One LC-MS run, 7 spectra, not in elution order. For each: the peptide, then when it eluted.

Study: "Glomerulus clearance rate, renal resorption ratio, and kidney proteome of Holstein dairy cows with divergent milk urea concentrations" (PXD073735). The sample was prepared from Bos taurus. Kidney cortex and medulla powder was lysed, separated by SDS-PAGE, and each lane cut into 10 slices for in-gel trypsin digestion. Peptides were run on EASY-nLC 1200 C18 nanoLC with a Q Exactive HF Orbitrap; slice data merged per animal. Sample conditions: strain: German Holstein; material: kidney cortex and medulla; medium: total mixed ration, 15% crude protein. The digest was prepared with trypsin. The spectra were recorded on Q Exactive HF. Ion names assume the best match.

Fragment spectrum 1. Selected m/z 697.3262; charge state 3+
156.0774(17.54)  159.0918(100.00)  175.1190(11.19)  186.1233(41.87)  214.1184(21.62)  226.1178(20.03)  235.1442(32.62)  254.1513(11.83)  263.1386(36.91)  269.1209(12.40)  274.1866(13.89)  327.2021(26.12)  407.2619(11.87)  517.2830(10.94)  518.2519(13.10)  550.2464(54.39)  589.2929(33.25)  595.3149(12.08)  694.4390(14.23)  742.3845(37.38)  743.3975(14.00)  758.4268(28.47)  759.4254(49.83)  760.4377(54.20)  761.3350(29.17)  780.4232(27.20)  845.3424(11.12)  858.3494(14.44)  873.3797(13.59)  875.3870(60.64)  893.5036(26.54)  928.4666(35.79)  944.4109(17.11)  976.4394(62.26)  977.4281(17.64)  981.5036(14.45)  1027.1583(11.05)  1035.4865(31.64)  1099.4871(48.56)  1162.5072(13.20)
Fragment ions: 175.1190 y1+, 274.1866 y2+, 589.2929 y5+, 761.3350 y7+, 875.3870 y8+, 976.4394 y9+, 1162.5072 y10+, 214.1184 b4++, 595.3149 b6+, 742.3845 b7+, 928.4666 b8+, 858.3494 y8-NH3+, 159.0918 imm(W)
Proposed peptide: KPSNPAFWWTNGN[+0.9840]GEEVR [probable, 95%]
Elution time: 73.2 minutes

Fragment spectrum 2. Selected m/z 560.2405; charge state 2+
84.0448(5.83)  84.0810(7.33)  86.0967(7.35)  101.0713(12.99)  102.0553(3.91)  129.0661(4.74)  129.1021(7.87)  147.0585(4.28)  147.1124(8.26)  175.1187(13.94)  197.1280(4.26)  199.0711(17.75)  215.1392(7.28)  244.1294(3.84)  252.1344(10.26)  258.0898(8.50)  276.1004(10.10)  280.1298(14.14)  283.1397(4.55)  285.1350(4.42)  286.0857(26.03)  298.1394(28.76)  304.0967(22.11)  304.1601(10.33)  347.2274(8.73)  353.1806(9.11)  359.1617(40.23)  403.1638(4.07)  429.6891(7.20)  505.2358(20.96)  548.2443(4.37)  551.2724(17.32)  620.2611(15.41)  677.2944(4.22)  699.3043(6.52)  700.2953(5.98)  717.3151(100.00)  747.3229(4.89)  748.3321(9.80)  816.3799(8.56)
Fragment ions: 175.1187 y1+, 304.1601 y2+, 505.2358 y4+, 620.2611 y5+, 717.3151 y6+, 359.1617 y6++, 816.3799 y7+, 304.0967 b2+, 403.1638 b3+, 699.3043 y6-H2O+, 700.2953 y6-NH3+, 286.0857 b2-H2O+, 102.0553 a1+, 276.1004 a2+, 197.1280 int(VP), 84.0448 imm(E-H2O)
Proposed peptide: EC[+71.0371]VPN[+0.9840]SNER [probable, 95%]
Elution time: 16.8 minutes

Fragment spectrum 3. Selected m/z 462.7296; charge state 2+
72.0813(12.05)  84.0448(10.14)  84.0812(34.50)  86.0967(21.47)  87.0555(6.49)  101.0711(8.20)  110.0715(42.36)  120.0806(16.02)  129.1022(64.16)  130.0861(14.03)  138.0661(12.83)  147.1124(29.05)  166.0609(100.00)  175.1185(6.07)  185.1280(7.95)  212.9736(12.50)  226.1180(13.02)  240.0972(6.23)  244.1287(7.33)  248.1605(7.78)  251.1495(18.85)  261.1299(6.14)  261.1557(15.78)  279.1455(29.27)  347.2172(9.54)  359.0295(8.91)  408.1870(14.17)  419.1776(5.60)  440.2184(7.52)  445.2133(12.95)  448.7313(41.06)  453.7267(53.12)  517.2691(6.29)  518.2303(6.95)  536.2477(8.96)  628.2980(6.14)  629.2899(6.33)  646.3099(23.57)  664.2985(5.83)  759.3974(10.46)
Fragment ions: 147.1124 y1+, 261.1557 y2+, 517.2691 y4+, 646.3099 y5+, 759.3974 y6+, 166.0609 b1+, 279.1455 b2+, 408.1870 b3+, 536.2477 b4+, 664.2985 b5+, 129.1022 y1-H2O+, 130.0861 y1-NH3+, 244.1287 y2-NH3+, 628.2980 y5-H2O+, 629.2899 y5-NH3+, 261.1299 b2-H2O+, 518.2303 b4-H2O+, 138.0661 a1+, 251.1495 a2+, 453.7267 precursor-H2O++, 84.0448 imm(E-H2O), 84.0812 imm(K-NH3), 86.0967 imm(L/I), 87.0555 imm(N), 101.0711 imm(Q), 110.0715 imm(H)
Proposed peptide: [+27.9949]-HLEQQNK [probable, 85%]; else none of these [unlikely, 15%]
Elution time: 11.5 minutes

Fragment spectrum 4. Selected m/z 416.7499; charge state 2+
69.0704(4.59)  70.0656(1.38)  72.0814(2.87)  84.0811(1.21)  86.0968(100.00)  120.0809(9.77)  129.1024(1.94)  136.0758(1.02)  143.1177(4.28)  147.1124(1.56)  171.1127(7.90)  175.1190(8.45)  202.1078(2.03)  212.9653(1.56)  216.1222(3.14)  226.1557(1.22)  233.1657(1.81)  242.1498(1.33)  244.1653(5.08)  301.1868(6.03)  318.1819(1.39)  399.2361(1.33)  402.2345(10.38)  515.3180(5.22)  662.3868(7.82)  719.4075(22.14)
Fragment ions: 147.1124 y1+, 244.1653 y2+, 301.1868 y3+, 402.2345 y4+, 515.3180 y5+, 662.3868 y6+, 719.4075 y7+, 171.1127 b2+, 318.1819 b3+, 129.1024 y1-H2O+, 226.1557 y2-H2O+, 143.1177 a2+, 70.0656 imm(P), 84.0811 imm(K-NH3), 86.0968 imm(L/I), 120.0809 imm(F)
Proposed peptide: IGFITGPK [confident, 99%]
Elution time: 52.9 minutes

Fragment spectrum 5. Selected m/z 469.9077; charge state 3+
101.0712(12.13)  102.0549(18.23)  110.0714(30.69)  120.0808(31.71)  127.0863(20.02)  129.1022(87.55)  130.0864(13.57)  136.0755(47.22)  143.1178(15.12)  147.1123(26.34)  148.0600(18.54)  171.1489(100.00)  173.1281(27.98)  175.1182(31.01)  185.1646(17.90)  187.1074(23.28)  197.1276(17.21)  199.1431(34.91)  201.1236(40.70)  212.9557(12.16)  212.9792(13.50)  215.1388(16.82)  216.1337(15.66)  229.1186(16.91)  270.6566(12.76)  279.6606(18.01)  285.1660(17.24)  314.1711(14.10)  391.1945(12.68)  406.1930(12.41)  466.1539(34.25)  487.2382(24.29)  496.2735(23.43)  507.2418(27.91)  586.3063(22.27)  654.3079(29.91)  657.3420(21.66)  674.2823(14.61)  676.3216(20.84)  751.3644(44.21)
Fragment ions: 147.1123 y1+, 406.1930 y4+, 507.2418 y5+, 654.3079 y6+, 751.3644 y7+, 285.1660 b2+, 487.2382 b3+, 586.3063 b4+, 657.3420 b5+, 129.1022 y1-H2O+, 130.0864 y1-NH3+, 101.0712 a1+, 120.0808 imm(F)
Proposed peptide: QRW[+15.9949]VAPFTSGDK [probable, 90%]
Elution time: 47.5 minutes

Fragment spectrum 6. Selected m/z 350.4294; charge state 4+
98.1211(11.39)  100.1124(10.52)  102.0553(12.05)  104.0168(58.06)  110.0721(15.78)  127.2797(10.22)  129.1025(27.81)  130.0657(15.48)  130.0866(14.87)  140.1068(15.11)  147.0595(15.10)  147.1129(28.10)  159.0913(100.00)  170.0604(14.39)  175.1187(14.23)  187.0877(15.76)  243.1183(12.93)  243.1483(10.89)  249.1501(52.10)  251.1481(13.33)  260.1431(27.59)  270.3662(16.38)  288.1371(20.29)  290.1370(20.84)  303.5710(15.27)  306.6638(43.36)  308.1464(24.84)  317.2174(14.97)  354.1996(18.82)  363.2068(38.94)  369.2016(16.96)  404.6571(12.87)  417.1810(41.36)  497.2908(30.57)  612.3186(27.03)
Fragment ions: 147.1129 y1+, 497.2908 y4+, 249.1501 y4++, 612.3186 y5+, 306.6638 y5++, 363.2068 y6++, 288.1371 b2+, 417.1810 b3+, 129.1025 y1-H2O+, 130.0866 y1-NH3+, 354.1996 y6-H2O++, 147.0595 a1+, 260.1431 a2+, 102.0553 imm(E), 110.0721 imm(H), 159.0913 imm(W)
Proposed peptide: C[+71.0371]LEAWLDGHRK [confident, 99%]
Elution time: 55.4 minutes

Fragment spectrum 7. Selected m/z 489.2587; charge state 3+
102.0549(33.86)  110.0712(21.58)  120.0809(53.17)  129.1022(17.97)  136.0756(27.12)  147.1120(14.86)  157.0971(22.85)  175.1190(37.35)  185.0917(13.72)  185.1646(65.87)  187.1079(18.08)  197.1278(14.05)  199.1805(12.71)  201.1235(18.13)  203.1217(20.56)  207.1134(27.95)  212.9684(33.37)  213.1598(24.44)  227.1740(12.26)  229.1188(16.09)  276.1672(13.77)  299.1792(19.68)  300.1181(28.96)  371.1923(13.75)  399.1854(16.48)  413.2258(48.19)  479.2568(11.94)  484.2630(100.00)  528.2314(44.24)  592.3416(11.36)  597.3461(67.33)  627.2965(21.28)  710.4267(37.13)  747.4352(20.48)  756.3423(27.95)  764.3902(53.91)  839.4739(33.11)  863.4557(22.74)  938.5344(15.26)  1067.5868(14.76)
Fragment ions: 175.1190 y1+, 276.1672 y2+, 413.2258 y3+, 207.1134 y3++, 484.2630 y4+, 597.3461 y5+, 299.1792 y5++, 710.4267 y6+, 839.4739 y7+, 938.5344 y8+, 1067.5868 y9+, 185.0917 b2+, 300.1181 b3+, 399.1854 b4+, 528.2314 b5+, 627.2965 b6+, 756.3423 b7+, 157.0971 a2+, 371.1923 a4+, 199.1805 int(LL-CO), 201.1235 int(VE-CO), 227.1740 int(LL), 229.1188 int(VE), 102.0549 imm(E), 110.0712 imm(H)
Proposed peptide: PSDVEVELLAHTR [confident, 99%]
Elution time: 61.3 minutes